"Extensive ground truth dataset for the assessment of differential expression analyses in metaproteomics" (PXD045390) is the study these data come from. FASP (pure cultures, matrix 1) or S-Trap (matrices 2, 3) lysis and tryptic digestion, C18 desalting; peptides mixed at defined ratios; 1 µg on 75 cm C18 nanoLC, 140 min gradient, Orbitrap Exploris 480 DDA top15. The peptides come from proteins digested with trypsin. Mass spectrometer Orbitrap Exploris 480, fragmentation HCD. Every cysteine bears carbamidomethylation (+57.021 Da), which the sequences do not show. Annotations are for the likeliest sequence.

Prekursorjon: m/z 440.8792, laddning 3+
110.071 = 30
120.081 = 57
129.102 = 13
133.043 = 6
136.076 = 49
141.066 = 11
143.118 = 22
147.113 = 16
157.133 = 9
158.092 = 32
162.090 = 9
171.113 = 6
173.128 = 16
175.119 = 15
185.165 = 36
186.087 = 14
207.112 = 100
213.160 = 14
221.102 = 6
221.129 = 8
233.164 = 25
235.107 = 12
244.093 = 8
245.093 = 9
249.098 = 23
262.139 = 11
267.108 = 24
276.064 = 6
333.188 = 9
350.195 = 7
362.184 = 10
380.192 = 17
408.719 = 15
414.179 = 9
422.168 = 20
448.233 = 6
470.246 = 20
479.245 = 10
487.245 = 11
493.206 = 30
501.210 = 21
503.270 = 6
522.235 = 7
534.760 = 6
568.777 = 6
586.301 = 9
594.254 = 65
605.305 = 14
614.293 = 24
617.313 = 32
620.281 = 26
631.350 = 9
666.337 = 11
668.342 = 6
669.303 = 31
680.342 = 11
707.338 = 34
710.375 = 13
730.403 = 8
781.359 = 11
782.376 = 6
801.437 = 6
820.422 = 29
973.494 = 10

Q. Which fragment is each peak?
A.
m/z 110.07: imm(H)
m/z 120.08: imm(F)
m/z 129.10: y1-18
m/z 133.04: imm(C(cam))
m/z 147.11: y1
m/z 207.11: a2
m/z 235.11: b2
m/z 249.10: int EH-18
m/z 262.14: y2
m/z 267.11: int EH
m/z 276.06: int CD
m/z 362.18: int EHL-18
m/z 380.19: int EHL
m/z 414.18: int FEH
m/z 422.17: y3
m/z 479.25: y8^2
m/z 493.21: y4
m/z 501.21: b4
m/z 534.76: y9-18^2
m/z 586.30: a5
m/z 594.25: y5
m/z 614.29: b5
m/z 707.34: y6
m/z 820.42: y7

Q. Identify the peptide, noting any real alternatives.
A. SFEHLITACDK, confident

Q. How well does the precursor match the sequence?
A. From the calculated m/z, 440.8799, an error of -1.7 ppm follows.